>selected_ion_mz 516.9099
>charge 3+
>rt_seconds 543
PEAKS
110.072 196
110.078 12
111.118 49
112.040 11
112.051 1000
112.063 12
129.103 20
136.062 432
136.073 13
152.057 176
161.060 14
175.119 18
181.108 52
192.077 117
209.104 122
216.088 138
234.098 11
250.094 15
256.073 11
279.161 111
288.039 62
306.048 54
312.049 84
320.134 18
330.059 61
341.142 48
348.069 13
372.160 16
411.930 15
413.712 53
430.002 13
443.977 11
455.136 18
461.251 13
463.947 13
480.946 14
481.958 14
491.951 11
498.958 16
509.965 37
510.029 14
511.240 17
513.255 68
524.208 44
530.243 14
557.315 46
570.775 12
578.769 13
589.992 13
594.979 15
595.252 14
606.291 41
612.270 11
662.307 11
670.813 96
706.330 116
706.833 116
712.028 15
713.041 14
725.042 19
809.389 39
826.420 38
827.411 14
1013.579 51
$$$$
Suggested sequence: HAEADAQPGDERPR, probability 99%
PTMs: none
Elemental formula: C62H97N23O24
Precursor error: +0.1 ppm
Matched intensity: 31%
Bond coverage: 9 of 13
From protein: Phosphoenolpyruvate carboxylase (ppc, Q9A871)
Residues: 103-116
Taxon: Caulobacter vibrioides
Matched peaks:
175.119,y1
557.315,y4
279.161,y4++
826.420,y7
413.712,y7++
513.255,y9++
570.775,y10++
606.291,y11++
670.813,y12++
706.330,y13++
209.104,b2
524.208,b5
595.252,b6
809.389,y7-NH3
662.307,y12-NH3++
320.134,b3-H2O
181.108,a2
511.240,p-NH3+++
110.072,immonium H
706.833,y13++ isotope

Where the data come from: Material from Caulobacter vibrioides NA1000 was analysed. Proteins were subjected to digestion with trypsin. The peptide ions were fragmented by HCD; the mass spectrometer was Q Exactive.